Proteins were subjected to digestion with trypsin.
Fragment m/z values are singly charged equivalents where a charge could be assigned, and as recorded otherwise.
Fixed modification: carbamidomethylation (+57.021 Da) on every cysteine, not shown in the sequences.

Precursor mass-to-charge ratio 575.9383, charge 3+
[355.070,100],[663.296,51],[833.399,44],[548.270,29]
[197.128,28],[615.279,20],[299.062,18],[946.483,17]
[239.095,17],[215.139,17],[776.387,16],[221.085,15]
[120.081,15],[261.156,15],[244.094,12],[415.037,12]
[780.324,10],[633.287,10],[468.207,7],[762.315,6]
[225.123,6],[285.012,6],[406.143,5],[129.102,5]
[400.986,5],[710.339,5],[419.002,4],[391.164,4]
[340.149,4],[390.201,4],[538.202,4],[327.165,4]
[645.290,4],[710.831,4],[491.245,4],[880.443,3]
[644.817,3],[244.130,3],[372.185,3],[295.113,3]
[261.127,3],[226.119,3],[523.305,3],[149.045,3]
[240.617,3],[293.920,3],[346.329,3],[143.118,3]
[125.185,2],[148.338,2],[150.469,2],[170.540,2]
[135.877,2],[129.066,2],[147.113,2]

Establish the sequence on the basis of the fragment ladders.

With m/z 575.9383 and charge 3+, the precursor has a neutral mass of 1724.793 Da.

y ladder from the C-terminus, baseline water + proton = 19.018:
y1 147.113: +128.095 = K
y2 261.156: +114.043 = N
y3 390.201: +129.045 = E
y4 491.245: +101.044 = T
y5 548.270: +57.025 = G
y6 663.296: +115.026 = D
y7 776.387: +113.091 = L/I
y8 833.399: +57.012 = G
y9 946.483: +113.084 = L/I
Final y -> MH+: 779.32 = a gap that this step does not resolve

With a proton (1.007) as the starting point, the b ladder from the N-terminus reads:
b(n) 633.287: +632.280 = a gap that this step does not resolve
b(n) 780.324: +147.037 = M(+15.99)

Result: [632.280 Da]M(ox)LGLDGTENK, incomplete where a mass is shown. Mass does not tell L from I, so L stands for either.

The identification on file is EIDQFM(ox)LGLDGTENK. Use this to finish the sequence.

Gap 632.280 -> EIDQF (632.281)
The peptide's calculated mass is 1724.793 Da.

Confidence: almost certain
Ions assigned:
120.081 Imm-F
129.102 y_1-H2O
147.113 y_1
215.139 a_2
225.123 b_2-H2O
244.094 int(DQ)
244.130 y_2-NH3
261.127 int(M(ox)L)
261.156 y_2
295.113 int(FM(ox))
340.149 b_3-H2O
372.185 y_3-H2O
390.201 y_3
391.164 int(DQF)
468.207 b_4-H2O
491.245 y_4
548.270 y_5
615.279 b_5-H2O
633.287 b_5
645.290 y_6-H2O
663.296 y_6
762.315 b_6-H2O
776.387 y_7
780.324 b_6
833.399 y_8
946.483 y_9